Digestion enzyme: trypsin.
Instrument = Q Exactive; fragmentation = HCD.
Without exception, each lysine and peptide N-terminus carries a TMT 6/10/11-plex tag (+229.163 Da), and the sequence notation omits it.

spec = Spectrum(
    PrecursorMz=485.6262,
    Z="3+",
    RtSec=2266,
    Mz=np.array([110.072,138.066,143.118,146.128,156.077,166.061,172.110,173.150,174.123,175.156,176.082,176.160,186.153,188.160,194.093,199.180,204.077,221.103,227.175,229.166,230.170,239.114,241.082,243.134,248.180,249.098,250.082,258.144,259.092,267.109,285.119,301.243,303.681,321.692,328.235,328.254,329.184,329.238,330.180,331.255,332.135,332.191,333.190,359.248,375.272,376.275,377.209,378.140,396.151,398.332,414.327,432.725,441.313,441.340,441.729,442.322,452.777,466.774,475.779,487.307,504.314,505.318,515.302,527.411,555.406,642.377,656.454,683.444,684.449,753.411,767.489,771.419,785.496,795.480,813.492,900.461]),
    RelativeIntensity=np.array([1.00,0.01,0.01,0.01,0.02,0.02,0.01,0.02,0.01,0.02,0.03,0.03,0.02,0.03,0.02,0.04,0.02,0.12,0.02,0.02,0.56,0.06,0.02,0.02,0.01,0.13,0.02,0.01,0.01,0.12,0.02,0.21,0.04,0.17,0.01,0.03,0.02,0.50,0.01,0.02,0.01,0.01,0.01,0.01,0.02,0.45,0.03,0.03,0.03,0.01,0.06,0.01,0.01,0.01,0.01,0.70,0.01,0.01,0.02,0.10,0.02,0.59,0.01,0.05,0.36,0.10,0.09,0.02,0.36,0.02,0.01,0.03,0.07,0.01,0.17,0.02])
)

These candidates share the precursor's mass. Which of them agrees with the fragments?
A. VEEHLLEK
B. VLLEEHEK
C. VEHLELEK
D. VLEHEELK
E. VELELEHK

B, which is VLLEEHEK. b and y ions matched in the spectrum: 4 for A, 12 for B, 4 for C, 3 for D and 5 for E.

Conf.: secure, 99%
Fragment annotation:
376.275 → y1
505.318 → y2
642.377 → y3
321.692 → y3²⁺
771.419 → y4
900.461 → y5
329.238 → b1
442.322 → b2
555.406 → b3
684.449 → b4
813.492 → b5
475.779 → b6²⁺
359.248 → y1-NH3
487.307 → y2-H2O
753.411 → y4-H2O
377.209 → y4-H2O²⁺
441.729 → y5-H2O²⁺
795.480 → b5-H2O
466.774 → b6-H2O²⁺
301.243 → a1
414.327 → a2
527.411 → a3
656.454 → a4
785.496 → a5
199.180 → internal-LL-CO
227.175 → internal-LL
239.114 → internal-EH-CO
241.082 → internal-EE-H2O
243.134 → internal-LE
249.098 → internal-EH-H2O
259.092 → internal-EE
267.109 → internal-EH
378.140 → internal-EEH-H2O
396.151 → internal-EEH
110.072 → Imm-H
230.170 → tag ion